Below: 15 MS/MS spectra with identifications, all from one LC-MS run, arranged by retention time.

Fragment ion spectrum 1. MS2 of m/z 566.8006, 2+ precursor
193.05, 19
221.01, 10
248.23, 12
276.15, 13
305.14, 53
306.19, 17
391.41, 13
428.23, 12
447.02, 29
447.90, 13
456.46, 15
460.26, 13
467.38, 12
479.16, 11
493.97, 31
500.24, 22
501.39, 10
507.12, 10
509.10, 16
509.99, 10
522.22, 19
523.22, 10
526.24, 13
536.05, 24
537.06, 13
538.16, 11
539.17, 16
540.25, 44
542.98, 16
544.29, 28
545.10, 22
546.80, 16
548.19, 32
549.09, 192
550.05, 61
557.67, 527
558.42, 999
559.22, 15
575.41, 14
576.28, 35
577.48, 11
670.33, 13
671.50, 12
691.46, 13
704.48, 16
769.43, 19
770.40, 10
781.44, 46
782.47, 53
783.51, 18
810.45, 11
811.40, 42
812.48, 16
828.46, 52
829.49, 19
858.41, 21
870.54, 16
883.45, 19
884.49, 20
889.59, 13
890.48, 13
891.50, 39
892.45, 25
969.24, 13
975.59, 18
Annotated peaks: 305.14 y3 +TGK | 576.28 y5 +RD | 891.50 y8 +SID | 828.46 b7 | 540.25 b5-NH3 | 811.40 b7-NH3 | 557.67 prec-H2O^2+ | 812.48 b7-NH3 isotope | 829.49 b7 isotope | 892.45 y8 isotope
Plausible peptides:
1. QLSIDRDTGK (90%)
Formula: C46H81N15O18; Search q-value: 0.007

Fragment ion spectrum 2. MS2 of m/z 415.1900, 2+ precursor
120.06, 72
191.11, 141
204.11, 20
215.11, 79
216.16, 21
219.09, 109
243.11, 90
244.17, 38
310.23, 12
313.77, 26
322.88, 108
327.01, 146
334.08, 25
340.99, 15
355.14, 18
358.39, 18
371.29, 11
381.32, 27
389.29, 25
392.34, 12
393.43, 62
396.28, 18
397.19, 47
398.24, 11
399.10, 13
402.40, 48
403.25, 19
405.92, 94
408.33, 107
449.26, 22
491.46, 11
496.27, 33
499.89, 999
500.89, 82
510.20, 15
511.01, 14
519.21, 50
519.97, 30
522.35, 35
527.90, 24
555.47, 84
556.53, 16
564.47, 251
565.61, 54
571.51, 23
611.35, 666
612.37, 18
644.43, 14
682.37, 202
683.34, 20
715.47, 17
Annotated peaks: 381.32 y3 +AYK | 496.27 y4 +D | 611.35 y5 +D | 682.37 y6 +A | 219.09 b2 +FA | 334.08 b3 +D | 449.26 b4 +D | 191.11 a2 | 612.37 y5 isotope
Plausible peptides:
1. FADDAYK (99%)
Formula: C38H52N8O13; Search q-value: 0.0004

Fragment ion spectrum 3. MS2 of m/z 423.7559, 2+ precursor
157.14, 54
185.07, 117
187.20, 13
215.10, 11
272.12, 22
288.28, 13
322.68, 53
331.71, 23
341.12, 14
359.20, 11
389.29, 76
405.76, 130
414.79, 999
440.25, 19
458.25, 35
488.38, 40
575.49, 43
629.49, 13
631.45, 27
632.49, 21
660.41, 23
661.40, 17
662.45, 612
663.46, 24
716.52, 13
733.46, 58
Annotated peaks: 288.28 y2 +IR | 389.29 y3 +T | 488.38 y4 +V | 575.49 y5 +S | 662.45 y6 +S | 331.71 y6^2+ | 733.46 y7 +A | 185.07 b2 +IA | 272.12 b3 +S | 359.20 b4 +S | 458.25 b5 +V | 440.25 b5-H2O | 414.79 prec-H2O^2+ | 663.46 y6 isotope
Plausible peptides:
1. IASSVTIR (99%)
Formula: C36H67N11O12; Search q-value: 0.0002

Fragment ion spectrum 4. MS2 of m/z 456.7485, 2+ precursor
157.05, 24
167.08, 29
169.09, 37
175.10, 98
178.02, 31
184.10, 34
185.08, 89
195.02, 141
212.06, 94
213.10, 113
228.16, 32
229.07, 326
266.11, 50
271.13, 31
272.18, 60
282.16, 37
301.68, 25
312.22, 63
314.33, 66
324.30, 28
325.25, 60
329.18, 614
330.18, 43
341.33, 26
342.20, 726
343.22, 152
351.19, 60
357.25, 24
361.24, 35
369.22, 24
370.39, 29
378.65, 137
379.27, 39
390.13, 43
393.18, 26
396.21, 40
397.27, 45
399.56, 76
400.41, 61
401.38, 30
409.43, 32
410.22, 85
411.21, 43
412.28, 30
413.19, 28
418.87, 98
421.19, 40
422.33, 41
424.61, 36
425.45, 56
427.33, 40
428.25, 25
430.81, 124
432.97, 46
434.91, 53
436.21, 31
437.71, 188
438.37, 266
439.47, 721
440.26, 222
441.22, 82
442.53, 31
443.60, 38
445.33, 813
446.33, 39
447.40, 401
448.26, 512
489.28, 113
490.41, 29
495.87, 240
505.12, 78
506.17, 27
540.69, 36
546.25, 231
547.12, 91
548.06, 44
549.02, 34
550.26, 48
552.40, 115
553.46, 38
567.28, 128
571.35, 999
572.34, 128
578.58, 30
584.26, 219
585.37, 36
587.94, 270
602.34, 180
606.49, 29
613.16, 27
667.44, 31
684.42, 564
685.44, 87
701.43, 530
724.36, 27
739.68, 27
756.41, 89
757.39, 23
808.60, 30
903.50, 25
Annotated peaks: 175.10 y1 +R | 272.18 y2 +P | 329.18 y3 +G | 571.35 y5 +LE | 684.42 y6 +L | 229.07 b2 +NN | 342.20 b3 +L | 584.26 b5 +LE | 212.06 b2-NH3 | 325.25 b3-NH3 | 567.28 b5-NH3 | 447.40 prec-H2O^2+ | 572.34 y5 isotope | 585.37 b5 isotope | 685.44 y6 isotope
Plausible peptides:
1. NNLLEGPR (99%)
Formula: C38H65N13O13; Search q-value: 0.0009

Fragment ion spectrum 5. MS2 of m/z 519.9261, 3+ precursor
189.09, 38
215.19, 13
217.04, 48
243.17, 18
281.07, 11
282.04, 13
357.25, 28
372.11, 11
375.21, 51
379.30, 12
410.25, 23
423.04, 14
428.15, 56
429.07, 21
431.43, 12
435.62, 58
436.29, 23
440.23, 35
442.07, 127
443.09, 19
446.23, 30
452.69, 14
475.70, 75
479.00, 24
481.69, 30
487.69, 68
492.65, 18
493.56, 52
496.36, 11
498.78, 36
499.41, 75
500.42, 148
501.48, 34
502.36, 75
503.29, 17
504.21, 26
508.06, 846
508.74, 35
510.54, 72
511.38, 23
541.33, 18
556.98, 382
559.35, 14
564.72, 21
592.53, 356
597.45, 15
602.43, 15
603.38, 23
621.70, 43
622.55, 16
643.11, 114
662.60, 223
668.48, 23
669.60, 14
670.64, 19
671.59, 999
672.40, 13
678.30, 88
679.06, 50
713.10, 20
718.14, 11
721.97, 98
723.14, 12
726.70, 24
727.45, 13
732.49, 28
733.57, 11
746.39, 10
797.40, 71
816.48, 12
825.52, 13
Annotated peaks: 500.42 y8^2+ | 556.98 y9^2+ +L | 592.53 y10^2+ +A | 671.59 y12^2+ +GT | 721.97 y13^2+ +T | 217.04 b2 +DT | 375.21 b4 +GT | 446.23 b5 +A | 662.60 y12-H2O^2+ | 442.07 y12-H2O^3+ | 428.15 b5-H2O | 189.09 a2 | 643.11 y11^2+ or y5 | 429.07 b5-H2O isotope
Plausible peptides:
1. DTGTALEINAHPYR (99%)
Formula: C67H104N20O23; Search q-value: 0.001

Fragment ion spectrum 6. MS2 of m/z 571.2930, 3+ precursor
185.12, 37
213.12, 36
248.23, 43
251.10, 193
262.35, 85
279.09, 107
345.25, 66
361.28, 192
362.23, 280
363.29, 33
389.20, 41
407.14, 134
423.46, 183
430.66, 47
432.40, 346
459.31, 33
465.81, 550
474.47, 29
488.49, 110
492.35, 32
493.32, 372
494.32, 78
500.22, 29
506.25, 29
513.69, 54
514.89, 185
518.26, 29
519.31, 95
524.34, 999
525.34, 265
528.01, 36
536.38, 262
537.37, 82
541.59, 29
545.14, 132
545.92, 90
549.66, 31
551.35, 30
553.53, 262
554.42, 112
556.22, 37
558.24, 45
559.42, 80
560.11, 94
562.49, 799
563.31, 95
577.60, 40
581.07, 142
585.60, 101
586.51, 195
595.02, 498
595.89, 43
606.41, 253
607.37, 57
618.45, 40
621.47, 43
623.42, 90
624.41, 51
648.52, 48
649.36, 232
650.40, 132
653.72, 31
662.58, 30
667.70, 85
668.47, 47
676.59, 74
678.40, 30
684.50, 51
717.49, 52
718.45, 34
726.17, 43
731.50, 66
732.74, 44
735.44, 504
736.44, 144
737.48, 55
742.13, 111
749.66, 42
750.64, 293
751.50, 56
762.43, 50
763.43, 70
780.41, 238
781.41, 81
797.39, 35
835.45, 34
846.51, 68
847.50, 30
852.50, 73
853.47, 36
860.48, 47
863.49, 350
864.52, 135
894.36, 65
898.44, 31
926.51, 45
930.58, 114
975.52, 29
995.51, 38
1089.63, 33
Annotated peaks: 262.35 y2 +SR | 361.28 y3 +V | 524.34 y4 +Y | 623.42 y5 +V | 852.50 y7 +DN | 750.64 y12^2+ | 213.12 b2 +LV | 731.50 b6 | 860.48 b7 +E | 975.52 b8 +D | 488.49 b8^2+ | 1089.63 b9 +N | 545.14 b9^2+ | 595.02 b10^2+ +V | 506.25 y4-H2O | 606.41 y5-NH3 | 536.38 b9-H2O^2+ | 185.12 a2 | 525.34 y4 isotope | 607.37 y5-NH3 isotope | 853.47 y7 isotope
Plausible peptides:
1. LVKENFEDNVYVSR (99%)
Formula: C76H118N20O25; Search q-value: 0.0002

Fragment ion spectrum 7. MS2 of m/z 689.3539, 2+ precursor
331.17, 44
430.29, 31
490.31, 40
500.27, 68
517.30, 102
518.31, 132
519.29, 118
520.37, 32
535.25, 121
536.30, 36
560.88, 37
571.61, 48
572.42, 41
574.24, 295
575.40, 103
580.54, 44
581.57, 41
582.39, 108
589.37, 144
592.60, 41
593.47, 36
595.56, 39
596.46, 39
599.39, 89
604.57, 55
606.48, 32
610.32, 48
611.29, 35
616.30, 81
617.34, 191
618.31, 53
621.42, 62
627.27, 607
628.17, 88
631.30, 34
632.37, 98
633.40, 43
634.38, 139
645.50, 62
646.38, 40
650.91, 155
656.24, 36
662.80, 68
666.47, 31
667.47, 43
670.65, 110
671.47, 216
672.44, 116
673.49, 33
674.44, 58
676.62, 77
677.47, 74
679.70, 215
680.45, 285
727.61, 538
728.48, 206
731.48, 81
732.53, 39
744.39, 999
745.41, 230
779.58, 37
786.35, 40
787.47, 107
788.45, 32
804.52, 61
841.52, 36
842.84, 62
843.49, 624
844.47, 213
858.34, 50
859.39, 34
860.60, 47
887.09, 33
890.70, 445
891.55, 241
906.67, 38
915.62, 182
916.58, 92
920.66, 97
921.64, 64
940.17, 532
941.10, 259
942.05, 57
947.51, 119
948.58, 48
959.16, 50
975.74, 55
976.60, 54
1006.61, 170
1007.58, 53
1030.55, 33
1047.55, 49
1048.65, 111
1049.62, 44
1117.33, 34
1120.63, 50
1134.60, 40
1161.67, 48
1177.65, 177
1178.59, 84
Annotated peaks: 331.17 y3 +SPK | 574.24 y5 +NE | 744.39 y7 +GI | 843.49 y8 +V | 1006.61 y9 +Y | 1120.63 y10 +N | 1177.65 y11 +G | 589.37 y11^2+ | 535.25 b5 | 634.38 b6 +V | 804.52 b8 +GI | 1047.55 b10 +NE | 1134.60 b11 +S | 517.30 b5-H2O | 518.31 b5-NH3 | 616.30 b6-H2O | 617.34 b6-NH3 | 674.44 b7-NH3 | 786.35 b8-H2O | 787.47 b8-NH3 | 1030.55 b10-NH3 | 680.45 prec-H2O^2+ | 536.30 b5 isotope | 575.40 y5 isotope | 618.31 b6-NH3 isotope | 745.41 y7 isotope | 788.45 b8-NH3 isotope | 844.47 y8 isotope | 1007.58 y9 isotope | 1178.59 y11 isotope
Plausible peptides:
1. SLGNYVGINESPK (99%)
Formula: C60H96N16O21; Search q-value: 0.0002

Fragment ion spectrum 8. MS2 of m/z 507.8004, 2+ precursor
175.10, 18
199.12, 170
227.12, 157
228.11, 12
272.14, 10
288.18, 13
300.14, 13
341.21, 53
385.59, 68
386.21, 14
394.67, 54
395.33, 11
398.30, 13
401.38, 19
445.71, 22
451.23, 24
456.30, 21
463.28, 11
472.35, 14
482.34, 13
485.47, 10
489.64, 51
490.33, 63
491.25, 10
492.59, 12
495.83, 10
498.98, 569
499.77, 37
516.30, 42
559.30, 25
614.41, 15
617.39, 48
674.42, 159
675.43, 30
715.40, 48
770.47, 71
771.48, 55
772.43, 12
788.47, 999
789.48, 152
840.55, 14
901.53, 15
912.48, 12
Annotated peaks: 175.10 y1 +R | 288.18 y2 +I | 516.30 y4 +DL | 617.39 y5 +T | 674.42 y6 +G | 788.47 y7 +N | 394.67 y7^2+ | 451.23 y8^2+ +I | 227.12 b2 +LI | 341.21 b3 +N | 398.30 b4 +G | 840.55 b8 | 770.47 y7-H2O | 199.12 a2 | 498.98 prec-H2O^2+ | 675.43 y6 isotope | 789.48 y7 isotope
Plausible peptides:
1. LINGTDLIR (99%)
Formula: C44H79N13O14; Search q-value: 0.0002

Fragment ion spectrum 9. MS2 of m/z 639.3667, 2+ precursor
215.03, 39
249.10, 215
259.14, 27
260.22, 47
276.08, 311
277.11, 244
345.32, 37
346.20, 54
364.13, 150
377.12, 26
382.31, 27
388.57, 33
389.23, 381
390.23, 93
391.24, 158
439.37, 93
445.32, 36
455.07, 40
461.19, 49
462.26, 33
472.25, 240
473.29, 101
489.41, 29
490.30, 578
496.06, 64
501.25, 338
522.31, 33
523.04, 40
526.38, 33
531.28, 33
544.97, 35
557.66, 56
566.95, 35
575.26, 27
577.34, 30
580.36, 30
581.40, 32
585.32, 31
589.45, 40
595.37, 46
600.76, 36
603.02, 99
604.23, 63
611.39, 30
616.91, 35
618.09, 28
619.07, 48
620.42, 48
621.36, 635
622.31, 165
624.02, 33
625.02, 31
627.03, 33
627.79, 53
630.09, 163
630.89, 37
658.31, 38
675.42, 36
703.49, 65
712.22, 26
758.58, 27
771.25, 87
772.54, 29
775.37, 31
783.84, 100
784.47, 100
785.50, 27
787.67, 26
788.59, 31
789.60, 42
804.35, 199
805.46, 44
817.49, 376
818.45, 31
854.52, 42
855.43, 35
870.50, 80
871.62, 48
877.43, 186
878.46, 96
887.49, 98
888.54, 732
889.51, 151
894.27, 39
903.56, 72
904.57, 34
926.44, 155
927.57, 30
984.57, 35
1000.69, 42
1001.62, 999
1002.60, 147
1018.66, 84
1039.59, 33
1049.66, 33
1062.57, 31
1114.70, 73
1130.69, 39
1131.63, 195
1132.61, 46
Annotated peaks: 260.22 y2 +IK | 391.24 y3 +M | 490.30 y4 +V | 589.45 y5 +V | 703.49 y6 +N | 817.49 y7 +N | 888.54 y8 +A | 1001.62 y9 +I | 501.25 y9^2+ | 390.23 b3 +YLI | 461.19 b4 +A | 575.26 b5 +N | 788.59 b7 +NV | 887.49 b8 +V | 1018.66 b9 +M | 1131.63 b10 +I | 472.25 y4-H2O | 984.57 y9-NH3 | 259.14 b2-H2O | 249.10 a2 | 818.45 y7 isotope | 889.51 y8 isotope | 1002.60 y9 isotope | 1132.61 b10 isotope
Plausible peptides:
1. YLIANNVVMIK (99%)
Formula: C59H100N14O15S; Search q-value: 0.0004

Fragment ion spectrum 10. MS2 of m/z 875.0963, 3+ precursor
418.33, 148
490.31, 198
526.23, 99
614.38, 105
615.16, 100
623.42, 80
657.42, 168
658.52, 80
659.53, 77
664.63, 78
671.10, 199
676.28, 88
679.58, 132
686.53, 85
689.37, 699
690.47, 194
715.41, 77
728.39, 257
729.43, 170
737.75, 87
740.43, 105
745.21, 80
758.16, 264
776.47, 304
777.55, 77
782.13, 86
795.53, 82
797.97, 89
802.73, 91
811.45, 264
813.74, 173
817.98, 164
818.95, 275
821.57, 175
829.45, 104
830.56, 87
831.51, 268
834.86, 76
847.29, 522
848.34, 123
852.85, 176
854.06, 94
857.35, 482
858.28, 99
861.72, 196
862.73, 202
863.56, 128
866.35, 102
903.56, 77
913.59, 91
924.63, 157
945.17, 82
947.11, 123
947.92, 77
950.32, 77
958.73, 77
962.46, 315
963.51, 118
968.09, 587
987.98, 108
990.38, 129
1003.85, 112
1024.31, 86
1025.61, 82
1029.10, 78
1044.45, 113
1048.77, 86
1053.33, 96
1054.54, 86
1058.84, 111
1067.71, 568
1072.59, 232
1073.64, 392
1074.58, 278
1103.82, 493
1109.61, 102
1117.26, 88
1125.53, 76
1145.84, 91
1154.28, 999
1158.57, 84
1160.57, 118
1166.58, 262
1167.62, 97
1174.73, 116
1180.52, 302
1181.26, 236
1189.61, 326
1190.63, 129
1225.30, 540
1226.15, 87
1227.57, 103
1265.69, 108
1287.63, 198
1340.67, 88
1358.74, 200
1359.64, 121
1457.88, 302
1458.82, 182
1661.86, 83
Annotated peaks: 418.33 y4 | 689.37 y7 +GDV | 776.47 y8 +S | 847.29 y9 +A | 962.46 y10 +D | 1109.61 y11 +F | 1166.58 y12 +G | 1265.69 y13 +V | 1024.31 y21^2+ | 1067.71 y22^2+ +S | 1117.26 y23^2+ +V | 490.31 b5 | 1044.45 b11 | 1158.57 b12 +N | 623.42 b13^2+ +S | 1358.74 b14 +L | 1457.88 b15 +V | 758.16 b16^2+ +G | 1661.86 b17 +F | 831.51 b17^2+ | 924.63 b19^2+ +DA | 968.09 b20^2+ +S | 1103.82 b23^2+ +GDV | 1154.28 b24^2+ +T | 1189.61 b25^2+ +A | 1225.30 b26^2+ +A | 829.45 y9-H2O | 1340.67 b14-H2O | 1180.52 b25-H2O^2+ | 614.38 y6-H2O or b13-H2O^2+ | 1227.57 b13-H2O or y25^2+ | 690.47 y7 isotope | 777.55 y8 isotope | 848.34 y9 isotope | 963.51 y10 isotope | 1167.62 y12 isotope | 1359.64 b14 isotope | 1458.82 b15 isotope
Plausible peptides:
1. GIGYVSPQNGANSLVGFDASGDVTAAR (99%)
Formula: C112H175N33O40; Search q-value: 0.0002

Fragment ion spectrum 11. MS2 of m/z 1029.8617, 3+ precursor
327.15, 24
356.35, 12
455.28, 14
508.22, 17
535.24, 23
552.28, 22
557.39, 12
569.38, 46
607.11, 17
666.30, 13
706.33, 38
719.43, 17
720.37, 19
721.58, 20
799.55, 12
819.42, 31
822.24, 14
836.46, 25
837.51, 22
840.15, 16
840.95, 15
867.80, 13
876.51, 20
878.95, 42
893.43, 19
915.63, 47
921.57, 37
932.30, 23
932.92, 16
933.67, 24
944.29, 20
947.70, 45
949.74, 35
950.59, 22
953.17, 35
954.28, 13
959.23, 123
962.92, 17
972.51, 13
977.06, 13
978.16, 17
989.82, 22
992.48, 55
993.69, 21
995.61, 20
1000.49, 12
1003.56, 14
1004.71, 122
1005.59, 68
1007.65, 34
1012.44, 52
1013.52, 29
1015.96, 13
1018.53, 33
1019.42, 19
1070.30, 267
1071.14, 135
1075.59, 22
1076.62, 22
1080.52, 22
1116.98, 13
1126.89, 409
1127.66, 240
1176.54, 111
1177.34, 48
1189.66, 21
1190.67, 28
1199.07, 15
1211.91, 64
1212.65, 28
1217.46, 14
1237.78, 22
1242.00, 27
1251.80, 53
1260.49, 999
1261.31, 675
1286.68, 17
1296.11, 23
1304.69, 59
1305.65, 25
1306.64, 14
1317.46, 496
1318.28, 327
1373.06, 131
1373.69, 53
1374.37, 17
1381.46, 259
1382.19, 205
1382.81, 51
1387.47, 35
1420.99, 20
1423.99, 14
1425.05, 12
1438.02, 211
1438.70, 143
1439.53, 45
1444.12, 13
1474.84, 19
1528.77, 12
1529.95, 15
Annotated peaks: 992.48 y9 | 1004.71 y20^2+ | 1070.30 y21^2+ +M | 1126.89 y22^2+ +L | 1176.54 y23^2+ +V | 1260.49 y25^2+ +PA | 1317.46 y26^2+ +N | 1381.46 y27^2+ +Q | 1438.02 y28^2+ +I | 959.23 y28^3+ | 327.15 b3 +NVI | 569.38 b5 +QN | 836.46 b8 +PAV | 949.74 b9 +L | 1080.52 b10 +M | 933.67 b19^2+ | 1304.69 b26^2+ | 1373.06 y27-NH3^2+ | 819.42 b8-NH3 | 1373.69 b13-H2O | 950.59 b9 isotope
Plausible peptides:
1. NVIQNPAVLMPTLGSAASTTEPGETKGFEK (90%)
Formula: C134H219N35O46S; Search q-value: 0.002

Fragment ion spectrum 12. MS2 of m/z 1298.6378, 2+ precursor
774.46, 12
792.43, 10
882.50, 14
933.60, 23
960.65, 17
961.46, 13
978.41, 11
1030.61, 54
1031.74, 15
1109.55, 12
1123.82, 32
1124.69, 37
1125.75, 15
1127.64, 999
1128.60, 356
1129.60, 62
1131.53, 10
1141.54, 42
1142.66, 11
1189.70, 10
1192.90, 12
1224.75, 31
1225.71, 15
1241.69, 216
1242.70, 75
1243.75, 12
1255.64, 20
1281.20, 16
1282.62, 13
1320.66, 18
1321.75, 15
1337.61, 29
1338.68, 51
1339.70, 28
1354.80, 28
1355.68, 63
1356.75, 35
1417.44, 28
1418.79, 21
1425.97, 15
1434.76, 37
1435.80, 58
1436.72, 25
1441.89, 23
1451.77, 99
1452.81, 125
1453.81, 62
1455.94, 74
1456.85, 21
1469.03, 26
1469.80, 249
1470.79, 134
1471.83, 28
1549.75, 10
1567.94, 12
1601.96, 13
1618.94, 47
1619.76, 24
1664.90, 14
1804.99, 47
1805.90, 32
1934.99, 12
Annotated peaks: 933.60 y9 | 1030.61 y10 +P | 1127.64 y11 +P | 1241.69 y12 +N | 1354.80 y13 +L | 1455.94 y14 +T | 1618.94 y15 +Y | 1804.99 y16 +W | 1141.54 b9 | 1242.70 b10 +T | 1355.68 b11 +L | 1469.80 b12 +N | 1934.99 b17 | 1124.69 b9-NH3 | 1338.68 b11-NH3 | 1451.77 b12-H2O | 1452.81 b12-NH3 | 1031.74 y10 isotope | 1125.75 b9-NH3 isotope | 1128.60 y11 isotope | 1142.66 b9 isotope | 1243.75 b10 isotope | 1339.70 b11-NH3 isotope | 1356.75 b11 isotope | 1453.81 b12-NH3 isotope | 1456.85 y14 isotope | 1470.79 b12 isotope | 1619.76 y15 isotope | 1805.90 y16 isotope
Plausible peptides:
1. YNITNSVWYTLNPPPSSVTTDAR (90%)
Formula: C116H174N30O38; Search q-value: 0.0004

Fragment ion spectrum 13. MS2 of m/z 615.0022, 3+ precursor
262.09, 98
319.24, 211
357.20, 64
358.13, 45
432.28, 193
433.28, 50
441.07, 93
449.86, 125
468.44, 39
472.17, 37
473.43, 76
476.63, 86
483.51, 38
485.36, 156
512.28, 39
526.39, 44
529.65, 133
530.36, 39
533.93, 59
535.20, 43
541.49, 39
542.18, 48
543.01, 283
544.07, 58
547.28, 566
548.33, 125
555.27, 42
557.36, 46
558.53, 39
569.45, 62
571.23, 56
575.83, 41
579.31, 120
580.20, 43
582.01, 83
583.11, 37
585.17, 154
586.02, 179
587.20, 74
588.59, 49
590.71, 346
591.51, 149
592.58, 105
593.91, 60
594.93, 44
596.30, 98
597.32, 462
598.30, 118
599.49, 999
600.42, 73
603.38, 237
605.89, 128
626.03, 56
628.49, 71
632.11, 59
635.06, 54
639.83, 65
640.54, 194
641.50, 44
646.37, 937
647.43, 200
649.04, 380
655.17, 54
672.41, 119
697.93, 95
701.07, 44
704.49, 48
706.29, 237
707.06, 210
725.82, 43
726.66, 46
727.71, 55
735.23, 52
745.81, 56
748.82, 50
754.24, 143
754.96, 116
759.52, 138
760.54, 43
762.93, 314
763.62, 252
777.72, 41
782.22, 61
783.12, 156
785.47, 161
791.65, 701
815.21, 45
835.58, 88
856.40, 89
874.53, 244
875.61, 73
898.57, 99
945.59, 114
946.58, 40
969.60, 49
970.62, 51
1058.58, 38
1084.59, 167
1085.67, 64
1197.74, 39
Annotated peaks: 262.09 y2 +SR | 319.24 y3 +G | 432.28 y4 +I | 547.28 y5 +D | 646.37 y6 +V | 759.52 y7 +I | 874.53 y8 +D | 945.59 y9 +A | 473.43 y9^2+ | 1058.58 y10 +L | 672.41 b6 | 785.47 b7 +L | 898.57 b8 +L | 449.86 b8^2+ | 969.60 b9 +A | 485.36 b9^2+ | 1084.59 b10 +D | 543.01 b10^2+ | 1197.74 b11 +I | 599.49 b11^2+ | 649.04 b12^2+ +V | 706.29 b13^2+ +D | 762.93 b14^2+ +I | 791.65 b15^2+ +G | 433.28 y4 isotope | 548.33 y5 isotope | 647.43 y6 isotope | 760.54 y7 isotope | 875.61 y8 isotope | 946.58 y9 isotope | 1085.67 b10 isotope
Plausible peptides:
1. DKNSNLLLADIVDIGSR (99%)
Formula: C78H135N23O28; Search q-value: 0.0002

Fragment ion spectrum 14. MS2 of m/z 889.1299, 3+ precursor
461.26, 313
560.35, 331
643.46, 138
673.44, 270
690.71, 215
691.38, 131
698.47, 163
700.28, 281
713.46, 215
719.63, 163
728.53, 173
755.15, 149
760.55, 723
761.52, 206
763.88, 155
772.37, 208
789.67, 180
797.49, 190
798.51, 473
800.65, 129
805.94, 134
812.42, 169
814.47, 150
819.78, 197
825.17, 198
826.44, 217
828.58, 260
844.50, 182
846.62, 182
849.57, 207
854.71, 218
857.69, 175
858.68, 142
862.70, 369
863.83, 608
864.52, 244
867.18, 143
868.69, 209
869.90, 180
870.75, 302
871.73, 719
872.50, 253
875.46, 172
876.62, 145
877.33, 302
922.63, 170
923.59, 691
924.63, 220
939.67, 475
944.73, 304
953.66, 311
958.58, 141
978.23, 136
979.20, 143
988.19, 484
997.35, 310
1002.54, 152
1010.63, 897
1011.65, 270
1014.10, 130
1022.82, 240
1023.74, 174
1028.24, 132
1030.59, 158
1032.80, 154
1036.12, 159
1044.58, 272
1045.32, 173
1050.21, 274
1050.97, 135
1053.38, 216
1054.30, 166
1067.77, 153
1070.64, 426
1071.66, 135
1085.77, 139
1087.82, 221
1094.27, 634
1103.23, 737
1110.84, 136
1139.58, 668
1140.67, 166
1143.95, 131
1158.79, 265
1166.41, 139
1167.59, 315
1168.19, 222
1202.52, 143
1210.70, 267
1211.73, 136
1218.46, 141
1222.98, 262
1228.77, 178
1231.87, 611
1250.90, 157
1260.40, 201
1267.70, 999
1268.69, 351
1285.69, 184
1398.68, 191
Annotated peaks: 461.26 y4 | 560.35 y5 +V | 673.44 y6 +L | 760.55 y7 +S | 923.59 y8 +Y | 1010.63 y9 +S | 1139.58 y10 +E | 1210.70 y11 +A | 1267.70 y12 +G | 798.51 y16^2+ | 863.83 y17^2+ +M | 713.46 b6 | 939.67 b8 +LL | 1070.64 b9 +M | 1228.77 b11 +GT | 1285.69 b12 +G | 643.46 b12^2+ | 728.53 b14^2+ +IG | 828.58 b16^2+ +AE | 953.66 b18^2+ +SY | 997.35 b19^2+ +S | 1103.23 b21^2+ +LV | 1167.59 b22^2+ +E | 1231.87 b23^2+ +Q | 1260.40 b24^2+ +G | 922.63 b8-NH3 | 944.73 b18-H2O^2+ | 988.19 b19-H2O^2+ | 1094.27 b21-H2O^2+ | 719.63 y14^2+ or b14-H2O^2+ | 761.52 y7 isotope | 924.63 y8 isotope | 1011.65 y9 isotope | 1071.66 b9 isotope | 1140.67 y10 isotope | 1268.69 y12 isotope
Plausible peptides:
1. LKDINELLMGTGIGAESYSLVEQGK (99%)
Formula: C116H193N29O40S; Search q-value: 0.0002

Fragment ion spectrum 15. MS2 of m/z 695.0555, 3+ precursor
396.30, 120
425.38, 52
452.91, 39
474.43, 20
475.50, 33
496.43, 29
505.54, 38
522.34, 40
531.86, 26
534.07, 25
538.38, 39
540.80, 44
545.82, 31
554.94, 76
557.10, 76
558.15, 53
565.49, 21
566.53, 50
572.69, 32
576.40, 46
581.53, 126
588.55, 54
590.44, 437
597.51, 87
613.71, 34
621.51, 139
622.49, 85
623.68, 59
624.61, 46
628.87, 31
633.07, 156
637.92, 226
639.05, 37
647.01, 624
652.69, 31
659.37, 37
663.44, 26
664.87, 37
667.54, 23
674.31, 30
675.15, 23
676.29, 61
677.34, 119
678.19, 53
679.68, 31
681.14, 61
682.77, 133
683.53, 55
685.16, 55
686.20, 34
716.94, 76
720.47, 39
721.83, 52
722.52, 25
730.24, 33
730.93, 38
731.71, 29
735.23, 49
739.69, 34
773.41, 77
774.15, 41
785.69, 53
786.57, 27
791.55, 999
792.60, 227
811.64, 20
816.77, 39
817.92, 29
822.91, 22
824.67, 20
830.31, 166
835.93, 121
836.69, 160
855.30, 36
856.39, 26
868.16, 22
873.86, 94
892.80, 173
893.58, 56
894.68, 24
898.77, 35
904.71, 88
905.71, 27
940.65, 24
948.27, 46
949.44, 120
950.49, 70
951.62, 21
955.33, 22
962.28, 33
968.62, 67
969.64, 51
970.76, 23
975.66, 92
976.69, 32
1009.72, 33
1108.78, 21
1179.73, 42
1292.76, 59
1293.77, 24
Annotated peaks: 425.38 y3 +SYR | 538.38 y4 +L | 791.55 y7 +PGV | 904.71 y8 +L | 975.66 y9 +A | 1009.72 b10 | 1108.78 b11 +V | 1179.73 b12 +A | 590.44 b12^2+ | 1292.76 b13 +L | 647.01 b13^2+ | 830.31 b17^2+ | 873.86 b18^2+ +S | 677.34 y6-NH3 | 581.53 b12-H2O^2+ | 396.30 y7^2+ or b8-H2O^2+ | 637.92 y12^2+ or b13-H2O^2+ | 678.19 y6-NH3 isotope | 792.60 y7 isotope | 905.71 y8 isotope | 976.69 y9 isotope | 1293.77 b13 isotope
Plausible peptides:
1. LGDHISVSSLVALPGVLSYR (99%)
Formula: C94H155N25O28; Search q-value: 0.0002

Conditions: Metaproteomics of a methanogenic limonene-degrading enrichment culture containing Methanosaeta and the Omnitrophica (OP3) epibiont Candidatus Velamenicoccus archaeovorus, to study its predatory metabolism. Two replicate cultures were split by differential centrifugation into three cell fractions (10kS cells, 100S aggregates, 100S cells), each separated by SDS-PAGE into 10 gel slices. Sample details: run type: fraction series; organism: Methanosaeta and Candidatus Velamenicoccus archaeovorus (enrichment culture); material: cells; medium: methanogenic medium with limonene as carbon source; extract: 10 000 S pellet (10kS cells); fraction: gel slice 01. The peptides result from digestion with trypsin. Instrument = LTQ Orbitrap Velos; fragmentation = CID. Fragment tolerance: 0.5 m/z.